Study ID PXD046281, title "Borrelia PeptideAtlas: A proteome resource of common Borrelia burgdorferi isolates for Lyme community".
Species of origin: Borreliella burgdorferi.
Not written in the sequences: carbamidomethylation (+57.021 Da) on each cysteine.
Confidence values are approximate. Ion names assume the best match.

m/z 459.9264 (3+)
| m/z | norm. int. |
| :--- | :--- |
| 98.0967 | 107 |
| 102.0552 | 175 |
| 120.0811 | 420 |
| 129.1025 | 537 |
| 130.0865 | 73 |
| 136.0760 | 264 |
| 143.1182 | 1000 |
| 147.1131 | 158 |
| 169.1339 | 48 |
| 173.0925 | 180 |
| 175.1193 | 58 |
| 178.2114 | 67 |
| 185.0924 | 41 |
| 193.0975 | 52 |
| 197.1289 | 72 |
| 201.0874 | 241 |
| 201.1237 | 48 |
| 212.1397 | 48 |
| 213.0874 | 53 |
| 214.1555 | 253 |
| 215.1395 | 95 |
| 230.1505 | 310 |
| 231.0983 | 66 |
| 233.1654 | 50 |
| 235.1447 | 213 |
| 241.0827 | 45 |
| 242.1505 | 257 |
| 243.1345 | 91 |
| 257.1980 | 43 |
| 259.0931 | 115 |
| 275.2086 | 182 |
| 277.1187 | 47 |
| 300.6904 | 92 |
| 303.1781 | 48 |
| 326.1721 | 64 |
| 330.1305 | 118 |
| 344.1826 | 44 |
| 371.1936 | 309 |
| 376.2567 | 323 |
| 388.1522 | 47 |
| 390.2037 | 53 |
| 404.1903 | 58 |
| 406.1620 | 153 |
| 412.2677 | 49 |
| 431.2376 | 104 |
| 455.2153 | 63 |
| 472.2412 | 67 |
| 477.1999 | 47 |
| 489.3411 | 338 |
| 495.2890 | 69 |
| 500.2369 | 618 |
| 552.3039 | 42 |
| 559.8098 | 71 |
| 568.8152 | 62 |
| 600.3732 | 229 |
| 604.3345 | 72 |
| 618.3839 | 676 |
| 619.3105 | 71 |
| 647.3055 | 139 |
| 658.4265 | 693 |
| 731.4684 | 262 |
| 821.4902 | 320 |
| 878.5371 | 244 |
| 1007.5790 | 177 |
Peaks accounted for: nothing assigned
First choice: unknown
Observed mass: 1376.757 Da